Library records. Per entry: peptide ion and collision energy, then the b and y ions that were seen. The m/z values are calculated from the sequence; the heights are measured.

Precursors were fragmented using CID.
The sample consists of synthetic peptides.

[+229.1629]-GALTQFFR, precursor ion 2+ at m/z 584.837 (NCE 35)
175.119(13%) y1
287.192(19%) b1
322.187(7%) y2
358.229(30%) b2
406.227(1%) y6^2+
469.256(8%) y3
471.313(43%) b3
572.361(18%) b4
597.314(7%) y4
698.362(20%) y5
700.419(100%) b5
811.446(19%) y6
847.488(79%) b6
882.483(13%) y7
994.556(36%) b7

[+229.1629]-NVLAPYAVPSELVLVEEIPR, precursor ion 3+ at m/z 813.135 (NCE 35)
272.172(24%) y2
344.213(2%) b1
385.256(12%) y3
428.250(4%) y7^2+
443.282(6%) b2
477.785(2%) y8^2+
514.298(25%) y4
534.327(5%) y9^2+
556.366(8%) b3
598.848(2%) y10^2+
627.403(45%) b4
642.364(6%) y11^2+
643.341(41%) y5
690.890(41%) y12^2+
724.456(10%) b5
740.424(12%) y13^2+
742.409(66%) y6
775.943(100%) y14^2+
855.493(22%) y7
857.475(8%) y15^2+
887.519(11%) b6
906.001(6%) y16^2+
941.520(1%) y17^2+
954.562(16%) y8
958.556(18%) b7
998.062(8%) y18^2+
1047.596(4%) y19^2+
1057.624(63%) b8
1067.646(6%) y9
1154.677(6%) b9
1196.688(1%) y10
1241.709(2%) b10
1283.721(4%) y11
1370.752(1%) b11
1380.773(17%) y12
1483.836(1%) b12
1582.904(4%) b13

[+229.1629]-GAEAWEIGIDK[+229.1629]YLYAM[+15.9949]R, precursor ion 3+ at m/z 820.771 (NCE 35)
595.334(100%) y7^2+
794.442(50%) y11^2+
873.430(100%) b6
896.488(50%) b12^2+
953.030(100%) b13^2+
1034.561(100%) b14^2+
1070.080(50%) b15^2+
1271.647(100%) b10

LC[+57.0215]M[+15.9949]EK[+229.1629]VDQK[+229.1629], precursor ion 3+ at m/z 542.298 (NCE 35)
274.122(14%) b2
376.276(27%) y1
421.157(3%) b3
454.233(46%) b5^2+
503.767(48%) b6^2+
504.334(100%) y2
550.200(3%) b4
561.280(41%) b7^2+
602.869(23%) y6^2+
619.361(77%) y3
625.310(14%) b8^2+
676.386(75%) y7^2+
718.430(25%) y4
756.402(3%) y8^2+

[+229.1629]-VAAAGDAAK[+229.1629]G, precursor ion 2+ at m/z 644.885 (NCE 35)
329.239(30%) b1
345.703(1%) y5^2+
400.276(31%) b2
433.297(21%) y2
445.251(2%) y8^2+
471.313(40%) b3
480.769(2%) y9^2+
504.334(14%) y3
542.350(35%) b4
575.371(100%) y4
599.371(16%) b5
607.369(70%) b9^2+
690.398(9%) y5
714.398(79%) b6
747.420(36%) y6
785.435(12%) b7
818.457(35%) y7
856.473(11%) b8
889.494(38%) y8
960.531(59%) y9

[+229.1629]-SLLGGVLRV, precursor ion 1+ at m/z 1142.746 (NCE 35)
317.202(1%) b1
387.271(1%) y3
430.286(20%) b2
486.340(1%) y4
543.370(43%) b3
600.392(31%) b4
657.413(55%) b5
713.467(7%) y7
756.482(94%) b6
826.551(8%) y8
869.566(72%) b7
1025.667(100%) b8

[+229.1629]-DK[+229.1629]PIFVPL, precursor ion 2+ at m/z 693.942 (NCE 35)
229.155(5%) y2
345.197(4%) b1
456.800(5%) b4^2+
530.334(33%) b5^2+
579.868(100%) b6^2+
628.394(4%) b7^2+
702.455(1%) b2
912.592(1%) b4
1042.686(4%) y7
1059.660(3%) b5
1158.729(19%) b6

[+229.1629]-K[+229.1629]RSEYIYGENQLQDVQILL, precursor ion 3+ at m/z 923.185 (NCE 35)
618.379(4%) b6^2+
700.424(12%) y6
728.422(100%) b8^2+
792.943(15%) b9^2+
849.964(8%) b10^2+
970.536(27%) b12^2+
1034.565(35%) b13^2+
1092.078(54%) b14^2+
1141.613(73%) b15^2+
1205.642(100%) b16^2+
1262.184(62%) b17^2+

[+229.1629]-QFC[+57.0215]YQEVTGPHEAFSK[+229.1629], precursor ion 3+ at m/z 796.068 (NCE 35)
376.276(100%) y1
463.308(60%) y2
474.261(47%) y6^2+
505.297(33%) b2
522.787(47%) y7^2+
551.298(73%) y8^2+
601.822(93%) y9^2+
610.376(80%) y3
651.356(40%) y10^2+
665.328(40%) b3
681.413(100%) y4
715.878(33%) y11^2+
779.907(27%) y12^2+
810.456(33%) y5
828.391(20%) b4
853.396(100%) b12^2+
861.438(27%) y13^2+
888.914(53%) b13^2+
941.454(13%) y14^2+
956.450(33%) b5
962.448(40%) b14^2+
1005.964(53%) b15^2+
1014.988(60%) y15^2+
1044.568(27%) y7
1085.492(53%) b6
1101.589(40%) y8
1184.561(33%) b7
1202.637(33%) y9
1285.608(40%) b8
1301.705(7%) y10
1342.630(67%) b9

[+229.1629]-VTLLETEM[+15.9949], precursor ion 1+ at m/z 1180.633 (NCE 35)
430.286(7%) b2
525.186(3%) y4
543.370(18%) b3
656.454(32%) b4
785.497(63%) b5
852.402(4%) y7
886.545(38%) b6
1015.587(100%) b7

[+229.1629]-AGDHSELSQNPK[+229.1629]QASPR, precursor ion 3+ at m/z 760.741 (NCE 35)
272.172(9%) y2
301.207(3%) b1
305.661(3%) b4^2+
349.177(4%) b5^2+
358.229(2%) b2
413.698(7%) b6^2+
430.241(4%) y4
470.240(5%) b7^2+
473.256(58%) b3
506.809(17%) y7^2+
513.756(2%) b8^2+
558.299(4%) y5
563.830(3%) y8^2+
577.786(5%) b9^2+
610.315(6%) b4
627.859(3%) y9^2+
634.807(13%) b10^2+
671.375(18%) y10^2+
683.333(3%) b11^2+
697.347(9%) b5
727.917(57%) y11^2+
826.389(12%) b6
835.955(5%) y13^2+
861.962(2%) b12^2+
904.484(100%) y14^2+
915.557(2%) y6
925.992(7%) b13^2+
939.473(5%) b7
961.510(10%) b14^2+
961.998(15%) y15^2+
990.508(14%) y16^2+
1005.026(7%) b15^2+
1012.610(15%) y7
1026.505(26%) b8
1053.553(30%) b16^2+
1126.653(6%) y8
1154.564(2%) b9
1268.607(1%) b10
1341.744(3%) y10
1365.660(1%) b11
1454.828(2%) y11

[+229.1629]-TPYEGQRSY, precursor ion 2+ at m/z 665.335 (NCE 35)
269.113(3%) y2
331.218(44%) b1
425.214(2%) y3
500.230(3%) y8^2+
531.282(50%) b7^2+
553.273(2%) y4
574.799(24%) b8^2+
591.334(11%) b3
610.294(47%) y5
720.377(48%) b4
739.337(4%) y6
777.398(6%) b5
902.400(3%) y7
905.457(12%) b6
999.453(100%) y8